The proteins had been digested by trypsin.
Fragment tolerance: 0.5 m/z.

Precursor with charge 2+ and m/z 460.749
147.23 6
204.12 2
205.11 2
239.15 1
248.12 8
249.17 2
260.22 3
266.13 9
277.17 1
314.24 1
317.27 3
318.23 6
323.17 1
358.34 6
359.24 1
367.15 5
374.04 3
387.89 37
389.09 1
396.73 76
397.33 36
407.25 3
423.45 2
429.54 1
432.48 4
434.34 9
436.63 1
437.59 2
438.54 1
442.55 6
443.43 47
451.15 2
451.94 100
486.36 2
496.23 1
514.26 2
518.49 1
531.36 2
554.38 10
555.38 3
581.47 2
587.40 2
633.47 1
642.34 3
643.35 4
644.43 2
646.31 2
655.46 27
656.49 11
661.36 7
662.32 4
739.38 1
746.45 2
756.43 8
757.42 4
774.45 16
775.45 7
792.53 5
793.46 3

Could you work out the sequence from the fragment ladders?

With a charge of 2+, the precursor at m/z 460.749 amounts to 919.483 Da as a neutral molecule.

y series, C-terminal end first, starting from the mass of water plus a proton (19.018):
y1 147.23: +128.21 = K/Q
y2 260.22: +112.99 = L/I
y3 407.25: +147.03 = F
y4 554.38: +147.13 = F
y5 655.46: +101.08 = T
y6 792.53: +137.07 = H
Interval from the last y ion to the full peptide (MH+): 127.96 = tentatively K/Q, or A + G, order unknown

Beginning at a proton (1.007), read the b ions from the N-terminus:
b ion 266.13: +265.12 = tentatively H + K/Q, order unknown
b ion 367.15: +101.02 = T
b ion 661.36: +294.21 = tentatively F + F, or F + M(+15.99), or M + Y, or M(+15.99) + M(+15.99), order unknown
b ion 774.45: +113.09 = L/I
Subtract the last b ion from the whole peptide (MH+, less water): 128.03 = K/Q

Putting the steps together: (127.96 Da)HTFFL(K/Q). This is not a full sequence. Each L may be isoleucine.

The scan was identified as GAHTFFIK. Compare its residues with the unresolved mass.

GA weighs 128.059, for the gap of 127.96.
Its calculated mass is 919.492 Da, and the precursor gives 919.483.

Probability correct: 0.99
Ions assigned:
147.23	y1
248.12	b3-H2O
260.22	y2
266.13	b3
367.15	b4
387.89	b7++ or y6-H2O++
396.73	y6++
407.25	y3
432.48	y7++
451.94	p-H2O++
554.38	y4
555.38	y4 13C
643.35	b6-H2O
644.43	b6-H2O 13C
655.46	y5
656.49	y5 13C
661.36	b6
662.32	b6 13C
746.45	a7
756.43	b7-H2O
774.45	b7
792.53	y6
793.46	y6 13C